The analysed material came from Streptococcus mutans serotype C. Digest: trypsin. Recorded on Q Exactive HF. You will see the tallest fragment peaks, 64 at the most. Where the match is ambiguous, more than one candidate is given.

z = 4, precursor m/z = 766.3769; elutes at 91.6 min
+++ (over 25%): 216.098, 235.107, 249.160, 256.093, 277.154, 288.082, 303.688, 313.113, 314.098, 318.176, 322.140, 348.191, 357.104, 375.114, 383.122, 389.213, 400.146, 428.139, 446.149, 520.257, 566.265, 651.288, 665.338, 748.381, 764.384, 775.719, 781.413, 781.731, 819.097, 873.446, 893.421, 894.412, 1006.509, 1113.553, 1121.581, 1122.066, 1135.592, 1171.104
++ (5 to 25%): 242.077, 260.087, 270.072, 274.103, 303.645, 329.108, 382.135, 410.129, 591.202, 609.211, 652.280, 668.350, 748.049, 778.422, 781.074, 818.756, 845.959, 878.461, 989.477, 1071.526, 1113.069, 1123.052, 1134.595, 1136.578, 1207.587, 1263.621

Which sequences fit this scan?
DGDSAYLVTNNHVVKDAEKLEIMMANGK, probability 99%

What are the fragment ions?
216.10 (internal-TN), 235.11 (internal-AY), 249.16 (internal-YL-CO), 256.09 (internal-DSA-H2O), 260.09 (a3), 270.07 (b3-H2O), 274.10 (internal-DSA), 277.15 (internal-YL), 288.08 (b3), 318.18 (y3), 322.14 (internal-SAY), 348.19 (internal-AYL), 357.10 (b4-H2O), 375.11 (b4), 389.21 (y4), 428.14 (b5-H2O), 446.15 (b5), 520.26 (y5), 591.20 (b6-H2O), 609.21 (b6), 651.29 (y6), 748.05 (y20(3+)), 764.38 (y7), 781.07 (y21(3+)), 818.76 (y22(3+)), 893.42 (y8), 989.48 (y9-NH3), 1006.51 (y9), 1113.07 (y20-NH3(2+)), 1121.58 (y20(2+)), 1134.60 (y10), 1135.59 (y10 isotope), 1171.10 (y21(2+)), 1263.62 (y11)

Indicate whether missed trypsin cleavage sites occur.
The enzyme failed to cut after K15 and K19, giving a count of 2.